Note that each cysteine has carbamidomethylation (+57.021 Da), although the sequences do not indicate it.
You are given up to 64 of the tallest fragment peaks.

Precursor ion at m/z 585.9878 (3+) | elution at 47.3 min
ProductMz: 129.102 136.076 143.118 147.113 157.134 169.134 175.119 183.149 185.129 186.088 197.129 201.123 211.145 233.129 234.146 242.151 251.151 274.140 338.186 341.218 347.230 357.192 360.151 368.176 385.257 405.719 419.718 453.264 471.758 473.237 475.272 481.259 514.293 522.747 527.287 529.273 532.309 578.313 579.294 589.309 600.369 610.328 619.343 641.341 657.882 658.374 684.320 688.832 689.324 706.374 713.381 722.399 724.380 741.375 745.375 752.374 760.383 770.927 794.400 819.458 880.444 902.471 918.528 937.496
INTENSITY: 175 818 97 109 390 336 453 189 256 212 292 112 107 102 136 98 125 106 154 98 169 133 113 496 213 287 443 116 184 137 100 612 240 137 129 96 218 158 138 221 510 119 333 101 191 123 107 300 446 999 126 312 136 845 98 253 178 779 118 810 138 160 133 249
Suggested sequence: MVHLPYPVISSGQLSK
Confidence: near certain
Other candidates: none in contention
Modified residues: none
Calculated monoisotopic mass: 1754.9389 Da
Explained intensity: 53%
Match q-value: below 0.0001
Species: Frankia alni
Measured neutral mass: 1754.942 Da
Order not fixed by the main ion series: M1-H3
Identified fragments: 706.37 -> y7+, 741.38 -> b6+, 136.08 -> Imm-Y, 819.46 -> y8+, 481.26 -> b4+, 368.18 -> b3+, 419.72 -> b7++, 169.13 -> int. PV-CO, 619.34 -> y6+, 197.13 -> int. PV, 937.50 -> b8+, 532.31 -> y5+, 186.09 -> int. GQ, 183.15 -> int. LP-CO, 129.10 -> y1-H2O+, 347.23 -> y3+, 578.31 -> b5+, 234.15 -> y2+, 918.53 -> y9+, 713.38 -> a6+, 251.15 -> int. HL, 453.26 -> a4+, 360.15 -> int. SSGQ, 201.12 -> int. IS, 147.11 -> y1+, 211.15 -> int. LP, 641.34 -> b12++, 242.15 -> int. QL

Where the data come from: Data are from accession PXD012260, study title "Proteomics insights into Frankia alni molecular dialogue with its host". The sample originates from Frankia alni ACN14a. Experimental condition: strain: ACN14a. For digestion, trypsin was used. Spectra from Q Exactive.